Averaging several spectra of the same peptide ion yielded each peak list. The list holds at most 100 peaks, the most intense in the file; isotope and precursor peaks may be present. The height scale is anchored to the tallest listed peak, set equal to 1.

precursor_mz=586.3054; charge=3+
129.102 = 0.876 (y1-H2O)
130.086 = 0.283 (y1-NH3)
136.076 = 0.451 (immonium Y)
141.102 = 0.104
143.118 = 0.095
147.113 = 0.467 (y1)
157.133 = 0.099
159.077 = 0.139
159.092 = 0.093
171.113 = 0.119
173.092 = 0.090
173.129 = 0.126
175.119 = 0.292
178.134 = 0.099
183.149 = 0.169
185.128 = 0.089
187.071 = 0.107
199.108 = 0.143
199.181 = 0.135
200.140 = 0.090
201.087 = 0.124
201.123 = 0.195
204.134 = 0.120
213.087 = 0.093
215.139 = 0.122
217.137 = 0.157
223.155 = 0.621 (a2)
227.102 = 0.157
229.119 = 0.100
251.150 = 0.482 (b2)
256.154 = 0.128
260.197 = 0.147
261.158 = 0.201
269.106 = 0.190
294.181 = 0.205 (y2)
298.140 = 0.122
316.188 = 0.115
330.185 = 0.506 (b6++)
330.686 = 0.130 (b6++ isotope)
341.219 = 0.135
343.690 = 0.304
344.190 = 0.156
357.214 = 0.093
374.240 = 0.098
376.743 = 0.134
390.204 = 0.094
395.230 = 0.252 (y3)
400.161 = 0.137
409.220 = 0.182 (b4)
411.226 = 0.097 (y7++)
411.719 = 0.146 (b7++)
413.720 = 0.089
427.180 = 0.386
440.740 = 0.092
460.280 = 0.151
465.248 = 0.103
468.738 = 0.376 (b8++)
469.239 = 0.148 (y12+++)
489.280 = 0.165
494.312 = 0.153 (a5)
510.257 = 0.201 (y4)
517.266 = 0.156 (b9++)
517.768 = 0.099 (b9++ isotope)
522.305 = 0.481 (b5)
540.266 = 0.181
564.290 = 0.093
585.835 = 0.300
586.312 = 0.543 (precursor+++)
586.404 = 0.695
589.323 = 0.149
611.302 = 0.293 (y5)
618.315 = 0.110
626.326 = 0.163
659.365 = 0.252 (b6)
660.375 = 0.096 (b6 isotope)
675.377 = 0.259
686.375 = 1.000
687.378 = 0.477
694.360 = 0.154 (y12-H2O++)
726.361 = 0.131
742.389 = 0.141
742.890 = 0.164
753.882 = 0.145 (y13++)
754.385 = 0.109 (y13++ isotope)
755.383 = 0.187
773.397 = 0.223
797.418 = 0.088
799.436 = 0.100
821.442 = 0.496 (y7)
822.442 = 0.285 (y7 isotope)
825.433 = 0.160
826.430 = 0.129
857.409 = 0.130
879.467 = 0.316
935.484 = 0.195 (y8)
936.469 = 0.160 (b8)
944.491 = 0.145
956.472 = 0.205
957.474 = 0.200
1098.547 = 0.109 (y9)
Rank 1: HITGLHYNPITN(deam)TFK, 99%
Modifications: deamidation on N12
Formula: C81H121N21O23
Calculated monoisotopic mass: 1755.8944 Da
Cleavages seen: 13 of 14
From protein: Ubiquinone biosynthesis O-methyltransferase (ubiG, P17993)
Location: 210-224
Species: Escherichia coli

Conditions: Material from Escherichia coli was analysed. Fragmented using HCD.